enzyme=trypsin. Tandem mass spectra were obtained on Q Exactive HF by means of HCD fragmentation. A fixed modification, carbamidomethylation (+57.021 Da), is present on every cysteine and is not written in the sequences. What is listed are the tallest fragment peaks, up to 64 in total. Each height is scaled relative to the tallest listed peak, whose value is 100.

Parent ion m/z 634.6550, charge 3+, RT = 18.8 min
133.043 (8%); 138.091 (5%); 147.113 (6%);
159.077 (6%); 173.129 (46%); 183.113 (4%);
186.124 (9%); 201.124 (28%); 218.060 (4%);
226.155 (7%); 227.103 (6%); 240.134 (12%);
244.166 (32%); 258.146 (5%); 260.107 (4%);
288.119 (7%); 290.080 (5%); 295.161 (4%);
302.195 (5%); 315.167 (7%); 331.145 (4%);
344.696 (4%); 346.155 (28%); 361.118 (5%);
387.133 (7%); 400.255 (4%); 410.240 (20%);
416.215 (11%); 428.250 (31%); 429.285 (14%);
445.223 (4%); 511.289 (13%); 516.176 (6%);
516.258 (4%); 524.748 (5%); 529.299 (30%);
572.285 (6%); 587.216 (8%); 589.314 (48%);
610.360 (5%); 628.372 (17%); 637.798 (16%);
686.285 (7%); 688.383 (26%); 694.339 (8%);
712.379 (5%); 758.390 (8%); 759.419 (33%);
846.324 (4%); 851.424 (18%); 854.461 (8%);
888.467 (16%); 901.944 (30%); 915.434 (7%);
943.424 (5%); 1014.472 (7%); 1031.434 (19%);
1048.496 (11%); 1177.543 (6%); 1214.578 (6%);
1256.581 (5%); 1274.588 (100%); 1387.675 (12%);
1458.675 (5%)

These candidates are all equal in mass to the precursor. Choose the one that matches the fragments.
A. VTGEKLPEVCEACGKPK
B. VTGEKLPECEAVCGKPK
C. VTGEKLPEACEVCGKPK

B: VTGEKLPECEAVCGKPK. Matched b and y ions by option: 19 for A, 24 for B and 22 for C.

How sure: confident
Peak annotations:
- immonium C(cam), 133.04
- y1, 147.11
- TG internal, 159.08
- a2, 173.13
- b2-18, 183.11
- GK internal, 186.12
- b2, 201.12
- CG internal, 218.06
- y2-18, 226.16
- PE internal, 227.10
- b3-18, 240.13
- y2, 244.17
- b3, 258.15
- VC internal, 260.11
- TGE internal, 288.12
- EC internal, 290.08
- y5^2+, 295.16
- GEK internal, 315.17
- AVC internal, 331.15
- y6^2+, 344.70
- CGK internal, 346.16
- CEA internal, 361.12
- PEC internal, 387.13
- TGEK internal, 416.22
- GEKL internal, 428.25
- y4, 429.29
- VCGK internal, 445.22
- PECE internal, 516.18
- y9^2+, 524.75
- y5-17, 572.29
- PECEA internal, 587.22
- y5, 589.31
- b6-18, 610.36
- b6, 628.37
- y11^2+, 637.80
- PECEAV internal, 686.29
- y6, 688.38
- y12^2+, 694.34
- y13^2+, 758.39
- y7, 759.42
- y15^2+, 851.42
- b8, 854.46
- y8, 888.47
- y16^2+, 901.94
- y9, 1048.50
- y10, 1177.54
- b11, 1214.58
- y11-18, 1256.58
- y11, 1274.59
- y12, 1387.68